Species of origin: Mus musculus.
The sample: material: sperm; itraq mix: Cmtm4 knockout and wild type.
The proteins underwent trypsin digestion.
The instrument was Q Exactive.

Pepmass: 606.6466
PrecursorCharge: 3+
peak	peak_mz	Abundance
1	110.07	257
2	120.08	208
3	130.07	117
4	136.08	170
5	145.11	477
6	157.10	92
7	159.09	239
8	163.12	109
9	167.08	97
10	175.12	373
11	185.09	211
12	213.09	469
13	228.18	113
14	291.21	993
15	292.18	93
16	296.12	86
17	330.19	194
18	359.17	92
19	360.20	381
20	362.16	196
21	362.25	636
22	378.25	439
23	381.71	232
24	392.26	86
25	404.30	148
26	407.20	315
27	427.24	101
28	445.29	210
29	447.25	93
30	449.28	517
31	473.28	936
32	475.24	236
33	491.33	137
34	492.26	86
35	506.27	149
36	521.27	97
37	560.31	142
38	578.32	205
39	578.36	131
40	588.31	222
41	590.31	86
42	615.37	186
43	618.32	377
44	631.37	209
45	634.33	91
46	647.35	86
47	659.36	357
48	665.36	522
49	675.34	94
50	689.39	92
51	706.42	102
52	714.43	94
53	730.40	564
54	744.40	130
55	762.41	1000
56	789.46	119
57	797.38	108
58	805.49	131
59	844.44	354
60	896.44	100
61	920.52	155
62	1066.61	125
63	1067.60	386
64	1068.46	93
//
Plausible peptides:
- (itraq4)-SQLWANPDPSEASK(itraq4), probability 99%
Modifications: an iTRAQ 4-plex tag on the N-terminus and an iTRAQ 4-plex tag on K14
Formula: C74[13C]6H124N20[15N]2O26
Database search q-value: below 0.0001
Stretches of unproven order: S1-Q2, P7-D8, S10-E11
Interpreted peaks: cleaved tag (145.11), internal-PS-CO (157.10), W immonium (159.09), internal-PS-H2O (167.08), internal-PS (185.09), internal-PD (213.09), y(1) (291.21), b(2) (360.20), y(2) (378.25), y(6)++ (381.71), a(3) (445.29), y(3) (449.28), b(3) (473.28), y(4)-H2O (560.31), a(4) (631.37), y(5)-H2O (647.35), b(4) (659.36), y(5) (665.36), b(5) (730.40), y(6)-H2O (744.40), y(6) (762.41), b(6) (844.44)